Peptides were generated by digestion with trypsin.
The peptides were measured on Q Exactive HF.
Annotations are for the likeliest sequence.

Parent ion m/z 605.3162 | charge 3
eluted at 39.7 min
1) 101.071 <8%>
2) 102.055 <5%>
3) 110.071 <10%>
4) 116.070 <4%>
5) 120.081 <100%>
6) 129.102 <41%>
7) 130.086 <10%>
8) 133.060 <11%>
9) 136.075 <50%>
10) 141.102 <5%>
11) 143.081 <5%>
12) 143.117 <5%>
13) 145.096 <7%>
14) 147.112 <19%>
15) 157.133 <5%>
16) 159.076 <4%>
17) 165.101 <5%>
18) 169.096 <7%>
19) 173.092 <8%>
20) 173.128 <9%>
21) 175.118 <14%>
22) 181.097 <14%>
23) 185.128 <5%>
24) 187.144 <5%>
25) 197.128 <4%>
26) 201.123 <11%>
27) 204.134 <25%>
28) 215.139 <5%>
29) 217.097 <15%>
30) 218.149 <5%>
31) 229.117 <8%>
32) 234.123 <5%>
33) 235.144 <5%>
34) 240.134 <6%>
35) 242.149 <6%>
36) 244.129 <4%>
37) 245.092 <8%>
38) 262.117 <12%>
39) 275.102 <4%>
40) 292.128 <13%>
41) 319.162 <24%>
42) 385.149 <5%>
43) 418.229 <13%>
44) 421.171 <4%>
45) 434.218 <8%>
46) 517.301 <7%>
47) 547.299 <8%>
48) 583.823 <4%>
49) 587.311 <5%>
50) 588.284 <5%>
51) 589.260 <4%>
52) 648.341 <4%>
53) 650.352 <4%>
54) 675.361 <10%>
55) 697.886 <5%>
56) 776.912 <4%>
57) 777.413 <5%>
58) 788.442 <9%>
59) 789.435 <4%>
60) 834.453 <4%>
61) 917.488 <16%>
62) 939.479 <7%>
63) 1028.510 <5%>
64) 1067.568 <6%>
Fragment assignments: y1 +K 147.112; y2 +G 204.134; y3 +N(deam) 319.162; y4 +V 418.229; y5 +V 517.301; y9 939.479; y10 +K 1067.568; y11(2+) +V 583.823; y12(2+) +E 648.341; y13(2+) +V 697.886; y15(2+) +GT 776.912; b2 +FN 262.117; y1-18 129.102; y1-17 130.086; b2-17 245.092; a2 234.123; immonium E 102.055; immonium H 110.071; immonium F 120.081; y15(2+)+i 777.413
Putative IDs:
* FNGTVEVKDGHLVVN(deam)GK (prob. 0.90)
Modifications: deamidation on N15
Explained intensity: 48%
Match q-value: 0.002
Stretches of unproven order: F1-N2, G3-T4, D9-L12